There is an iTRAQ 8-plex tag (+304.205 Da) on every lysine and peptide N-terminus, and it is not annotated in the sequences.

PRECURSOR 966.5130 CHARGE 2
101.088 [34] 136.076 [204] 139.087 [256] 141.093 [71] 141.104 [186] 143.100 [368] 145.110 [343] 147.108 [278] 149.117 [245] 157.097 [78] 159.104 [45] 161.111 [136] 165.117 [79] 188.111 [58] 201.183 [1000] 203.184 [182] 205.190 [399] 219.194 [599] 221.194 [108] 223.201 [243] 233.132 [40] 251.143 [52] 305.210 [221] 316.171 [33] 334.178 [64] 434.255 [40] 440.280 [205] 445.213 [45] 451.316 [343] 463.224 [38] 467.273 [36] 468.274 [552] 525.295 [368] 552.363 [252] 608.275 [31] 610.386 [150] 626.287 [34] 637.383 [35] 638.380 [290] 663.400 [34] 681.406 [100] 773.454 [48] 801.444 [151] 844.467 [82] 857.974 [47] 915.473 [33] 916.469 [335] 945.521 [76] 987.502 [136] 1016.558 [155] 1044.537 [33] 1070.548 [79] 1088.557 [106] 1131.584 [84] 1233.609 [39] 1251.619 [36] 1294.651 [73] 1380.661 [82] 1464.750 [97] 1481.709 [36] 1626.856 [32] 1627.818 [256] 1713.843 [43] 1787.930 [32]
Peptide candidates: {"YGLYDATYETK": "confident"}
Mods: only the fixed ones
Elemental formula: C75[13C]14H134N18[15N]2O27
Explained intensity: 44%
From protein: Cofilin 2 (muscle) (A0A3Q1GL82)
Residues: 82-92
Precursor neutral mass: 1931.011 Da
Stretches of unproven order: none
Peak assignments:
468.274	b1
525.295	b2
451.316	y1
916.469	b5
638.380	b3
552.363	y2
305.210	tag ion
440.280	a1
136.076	imm(Y)
1016.558	y6
801.444	b4
610.386	a3
987.502	b6
1088.557	b7
681.406	y3
1464.750	y10
1131.584	y7
844.467	y4
1380.661	b9
1070.548	b7-H2O
945.521	y5
1294.651	y8
334.178	internal GLY
1233.609	b8-H2O
1481.709	b10
1251.619	b8
663.400	y3-H2O

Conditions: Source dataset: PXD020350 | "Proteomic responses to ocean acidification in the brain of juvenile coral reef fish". The specimen is from Acanthochromis polyacanthus. Sample conditions: material: whole brain; time: juvenile, 5 weeks old; extract: protein, tryptic peptides, SCX fractionated; mixed channels: control and elevated CO2 (short-term, long-term, inter-generational) for sensitive and tolerant parental phenotypes. The digestion used trypsin. Mass spectrometer: Q Exactive HF.